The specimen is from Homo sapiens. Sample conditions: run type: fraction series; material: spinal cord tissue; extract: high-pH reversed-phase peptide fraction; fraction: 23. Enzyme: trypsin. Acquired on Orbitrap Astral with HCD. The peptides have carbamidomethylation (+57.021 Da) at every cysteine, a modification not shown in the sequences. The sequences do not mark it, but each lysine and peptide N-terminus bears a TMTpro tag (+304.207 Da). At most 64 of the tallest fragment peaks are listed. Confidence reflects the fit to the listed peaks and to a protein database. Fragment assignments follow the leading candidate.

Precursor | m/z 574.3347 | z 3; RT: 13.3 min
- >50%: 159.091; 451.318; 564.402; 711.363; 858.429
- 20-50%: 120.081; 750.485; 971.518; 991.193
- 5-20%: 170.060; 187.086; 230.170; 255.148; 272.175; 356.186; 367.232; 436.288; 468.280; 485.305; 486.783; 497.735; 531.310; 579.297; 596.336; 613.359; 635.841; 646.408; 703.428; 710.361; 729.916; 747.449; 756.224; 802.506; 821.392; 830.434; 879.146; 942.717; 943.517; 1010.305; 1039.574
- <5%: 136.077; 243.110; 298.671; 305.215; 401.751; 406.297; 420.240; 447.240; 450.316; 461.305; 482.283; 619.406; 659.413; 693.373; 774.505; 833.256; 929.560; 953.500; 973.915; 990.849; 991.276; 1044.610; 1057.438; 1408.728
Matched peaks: 451.318 -> y1; 564.402 -> y2; 750.485 -> y3; 468.280 -> b1; 596.336 -> b2; 711.363 -> b3; 858.429 -> b4; 971.518 -> b5; 367.232 -> y3-NH3²⁺; 953.500 -> b5-H2O; 830.434 -> a4; 943.517 -> a5; 447.240 -> int(FLW); 120.081 -> immonium F; 136.077 -> immonium Y; 159.091 -> immonium W; 305.215 -> intact tag
What it could be:
1) YQDFLWLK	very strong
Mods: only the fixed ones; Explained intensity: 62%; Bonds covered: 7 of 7; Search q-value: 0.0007; Protein: Sorting nexin-7 (SNX7, Q9UNH6); Residues: 74-81; Protein's organism: Homo sapiens; Measured neutral mass: 1719.982 Da; Stretches of unproven order: none